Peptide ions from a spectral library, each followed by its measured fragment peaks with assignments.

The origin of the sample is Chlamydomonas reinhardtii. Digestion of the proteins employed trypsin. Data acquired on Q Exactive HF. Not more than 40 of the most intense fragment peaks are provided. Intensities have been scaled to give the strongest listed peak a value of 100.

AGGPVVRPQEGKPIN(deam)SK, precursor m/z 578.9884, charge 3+
129.066   4% <b2>; 129.102   11% <y1-H2O>; 147.113   4% <y1>; 155.081   4% <int(GP)>;
169.133   5%; 178.053   5%; 183.150   6%; 210.025   9%;
234.145   30% <y2>; 326.172   16% <int(PIN(deam))>; 349.173   23% <y3>; 355.070   9%;
356.070   10%; 418.998   6%; 443.045   4%; 496.287   5%;
517.294   5% <y14+++>; 517.965   6%; 541.297   7% <y5-H2O>; 559.311   59% <y5>;
613.334   6%; 658.866   13%; 668.371   15% <y12-H2O++>; 677.378   100% <y12++>;
696.387   7%; 726.912   93% <y13++>; 775.443   11% <y14++>; 795.449   25%;
803.939   7%; 832.459   24% <y16++>; 863.479   9%; 880.510   9%;
894.516   25%; 920.488   19%; 991.565   16%; 1005.599   10%;
1048.589   32%; 1098.567   22% <y10>; 1105.616   48%; 1120.608   26%
P(correct): 0.98